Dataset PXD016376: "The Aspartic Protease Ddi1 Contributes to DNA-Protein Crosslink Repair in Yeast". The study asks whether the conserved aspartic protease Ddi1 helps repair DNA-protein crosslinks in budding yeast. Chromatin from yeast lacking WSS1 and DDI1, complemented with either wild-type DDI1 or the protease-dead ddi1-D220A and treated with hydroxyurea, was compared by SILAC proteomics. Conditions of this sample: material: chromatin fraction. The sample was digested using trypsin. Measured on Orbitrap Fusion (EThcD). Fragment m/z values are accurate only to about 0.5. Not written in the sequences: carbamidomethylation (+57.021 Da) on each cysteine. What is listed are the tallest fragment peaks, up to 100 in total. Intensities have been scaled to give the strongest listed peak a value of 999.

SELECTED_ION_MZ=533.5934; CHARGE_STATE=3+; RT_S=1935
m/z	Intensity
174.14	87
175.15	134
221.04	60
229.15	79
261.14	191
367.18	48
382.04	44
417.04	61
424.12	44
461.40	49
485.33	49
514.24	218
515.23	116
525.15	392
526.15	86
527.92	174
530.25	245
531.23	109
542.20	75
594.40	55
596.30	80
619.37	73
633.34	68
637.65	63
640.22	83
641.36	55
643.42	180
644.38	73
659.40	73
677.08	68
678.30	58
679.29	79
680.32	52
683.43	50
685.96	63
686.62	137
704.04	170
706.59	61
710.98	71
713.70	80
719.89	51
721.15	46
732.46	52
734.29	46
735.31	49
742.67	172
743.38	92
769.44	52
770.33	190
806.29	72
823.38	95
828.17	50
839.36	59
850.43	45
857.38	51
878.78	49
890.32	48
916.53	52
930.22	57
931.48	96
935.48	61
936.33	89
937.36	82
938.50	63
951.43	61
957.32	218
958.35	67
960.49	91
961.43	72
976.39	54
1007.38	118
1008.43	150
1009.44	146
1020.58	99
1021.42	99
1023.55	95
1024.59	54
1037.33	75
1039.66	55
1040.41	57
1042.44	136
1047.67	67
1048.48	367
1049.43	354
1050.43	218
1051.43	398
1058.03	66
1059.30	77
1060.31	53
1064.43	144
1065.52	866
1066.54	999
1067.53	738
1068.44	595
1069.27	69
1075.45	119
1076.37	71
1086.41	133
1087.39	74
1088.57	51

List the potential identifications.
RSYTDTSEEIIER
Confidence: 99%
Alternatives: none in contention

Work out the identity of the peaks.
174.14 -> c1, 175.15 -> y1, 261.14 -> c2, 514.24 -> z4, 525.15 -> c4, 530.25 -> y4, 640.22 -> c5, 643.42 -> z5, 659.40 -> y5, 713.70 -> z12++, 957.32 -> c8, 960.49 -> z8, 976.39 -> y8, 1075.45 -> z9, 1086.41 -> c9